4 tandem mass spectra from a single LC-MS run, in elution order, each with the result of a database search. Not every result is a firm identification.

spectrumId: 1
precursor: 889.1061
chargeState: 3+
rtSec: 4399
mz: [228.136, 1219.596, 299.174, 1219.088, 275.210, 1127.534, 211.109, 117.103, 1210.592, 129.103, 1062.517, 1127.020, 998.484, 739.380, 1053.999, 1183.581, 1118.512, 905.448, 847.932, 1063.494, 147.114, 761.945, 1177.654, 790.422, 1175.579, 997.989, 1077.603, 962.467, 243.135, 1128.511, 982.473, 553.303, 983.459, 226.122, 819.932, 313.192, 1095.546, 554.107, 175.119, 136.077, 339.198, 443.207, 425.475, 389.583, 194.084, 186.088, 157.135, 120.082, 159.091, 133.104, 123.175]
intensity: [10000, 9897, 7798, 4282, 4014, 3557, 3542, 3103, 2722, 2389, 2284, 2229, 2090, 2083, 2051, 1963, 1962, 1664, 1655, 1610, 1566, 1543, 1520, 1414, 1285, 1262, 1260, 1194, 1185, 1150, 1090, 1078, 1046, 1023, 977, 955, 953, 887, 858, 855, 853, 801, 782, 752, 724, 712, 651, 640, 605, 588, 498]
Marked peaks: 175.119 y1 +R; 982.473 y8; 1210.592 y10 +VE; 1183.581 y20^2+; 1219.088 y21^2+ +A; 228.136 b2 +NL; 299.174 b3 +A; 211.109 b2-NH3; 159.091 imm W; 1219.596 y21^2+ M+1
What it could be:
1. NLASIGEKWEDPNVEDQHKNQGR picked at isotope +1 (weak)
Neutral mass: 2664.296 Da (M+1 peak)

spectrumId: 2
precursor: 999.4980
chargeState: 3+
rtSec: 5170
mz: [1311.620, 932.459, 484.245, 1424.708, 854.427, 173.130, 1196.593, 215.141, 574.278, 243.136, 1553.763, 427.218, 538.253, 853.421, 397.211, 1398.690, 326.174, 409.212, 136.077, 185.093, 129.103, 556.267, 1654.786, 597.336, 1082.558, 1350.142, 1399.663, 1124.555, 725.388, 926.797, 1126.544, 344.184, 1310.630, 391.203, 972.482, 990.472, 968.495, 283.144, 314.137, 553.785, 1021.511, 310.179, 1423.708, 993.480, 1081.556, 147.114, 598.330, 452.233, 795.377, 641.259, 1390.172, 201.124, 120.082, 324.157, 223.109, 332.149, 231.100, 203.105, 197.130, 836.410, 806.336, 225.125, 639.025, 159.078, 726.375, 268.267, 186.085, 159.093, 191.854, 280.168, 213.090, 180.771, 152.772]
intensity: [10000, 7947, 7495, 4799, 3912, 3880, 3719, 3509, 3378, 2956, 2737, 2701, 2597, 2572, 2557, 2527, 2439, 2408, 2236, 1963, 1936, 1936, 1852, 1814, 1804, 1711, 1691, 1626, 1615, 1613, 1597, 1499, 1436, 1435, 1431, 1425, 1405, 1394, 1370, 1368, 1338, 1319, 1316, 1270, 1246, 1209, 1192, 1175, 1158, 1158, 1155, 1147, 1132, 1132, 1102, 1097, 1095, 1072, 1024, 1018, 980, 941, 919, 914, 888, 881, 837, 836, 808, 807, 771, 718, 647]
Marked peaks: 223.109 y2 +GF; 324.157 y3 +T; 836.410 y14^2+; 1021.511 y18^2+; 932.459 y25^3+; 201.124 b2 +SL; 280.168 b3-H2O; 173.130 a2; 993.480 precursor-NH3^3+; 120.082 imm F; 136.077 imm Y
What it could be:
1. SLPGQNEDLVLTGYQVDKNKDDELTGF picked at isotope +1 (very weak)
2. SLPGQ[+0.9840]NEDLVLTGYQVDKNKDDELTGF (very weak)
3. SLPGQN[+0.9840]EDLVLTGYQVDKNKDDELTGF (very weak)
Neutral mass: 2995.472 Da (M+1 peak)

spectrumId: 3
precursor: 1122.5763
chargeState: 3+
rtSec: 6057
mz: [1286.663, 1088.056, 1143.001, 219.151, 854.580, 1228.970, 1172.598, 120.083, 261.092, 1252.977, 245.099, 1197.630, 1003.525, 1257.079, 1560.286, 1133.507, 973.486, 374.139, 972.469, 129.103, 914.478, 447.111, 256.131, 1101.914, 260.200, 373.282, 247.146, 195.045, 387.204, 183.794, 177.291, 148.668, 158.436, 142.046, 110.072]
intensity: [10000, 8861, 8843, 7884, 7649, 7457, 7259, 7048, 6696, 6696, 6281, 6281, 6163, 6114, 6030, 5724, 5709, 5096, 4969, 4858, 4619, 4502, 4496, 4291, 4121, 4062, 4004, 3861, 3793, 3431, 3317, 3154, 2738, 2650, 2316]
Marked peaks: 260.200 y2 +LK; 373.282 y3 +I; 854.580 y8; 1197.630 y21^2+; 1560.286 y28^2+; 247.146 b2 +FV; 972.469 b9; 1143.001 b20^2+; 129.103 y1-H2O; 387.204 b4-H2O; 219.151 a2; 110.072 imm H; 120.083 imm F
What it could be:
1. FVSAIEGMHPN[+0.9840]QEDHETFVDINPLTGIILK (very weak)
2. FVSAIEGMHPNQ[+0.9840]EDHETFVDINPLTGIILK (very weak)
3. FVSAIEGMHPNQEDHETFVDIN[+0.9840]PLTGIILK (very weak)
Neutral mass: 3364.707 Da

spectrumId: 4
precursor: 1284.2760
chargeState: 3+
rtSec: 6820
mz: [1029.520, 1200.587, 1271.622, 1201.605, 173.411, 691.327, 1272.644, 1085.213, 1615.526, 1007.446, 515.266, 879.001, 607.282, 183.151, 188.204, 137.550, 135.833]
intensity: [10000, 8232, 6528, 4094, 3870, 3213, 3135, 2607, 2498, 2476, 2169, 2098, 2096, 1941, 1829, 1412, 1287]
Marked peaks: 691.327 y5; 1029.520 y8 +PQL; 515.266 y8^2+; 1200.587 y10 +GN; 1271.622 y11 +A; 1007.446 b9
What it could be:
1. SMMQSLSQNPDLAAQMM[+15.9949]LNNPLFAGNPQLQEQMR picked at isotope +1 (very weak)
2. SMMQSLSQNPDLAAQM[+15.9949]MLNNPLFAGNPQLQEQMR picked at isotope +1 (very weak)
3. SMMQSLSQNPDLAAQM[+15.9949]MLN[+0.9840]NPLFAGNPQLQEQMR (very weak)
4. SMMQSLSQNPDLAAQM[+15.9949]MLNN[+0.9840]PLFAGNPQLQEQMR (very weak)
Neutral mass: 3849.806 Da (M+1 peak)

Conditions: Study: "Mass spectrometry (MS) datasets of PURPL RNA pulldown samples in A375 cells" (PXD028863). This one is from Homo sapiens. Digested with trypsin. Mass spectrometer Orbitrap Fusion, fragmentation HCD.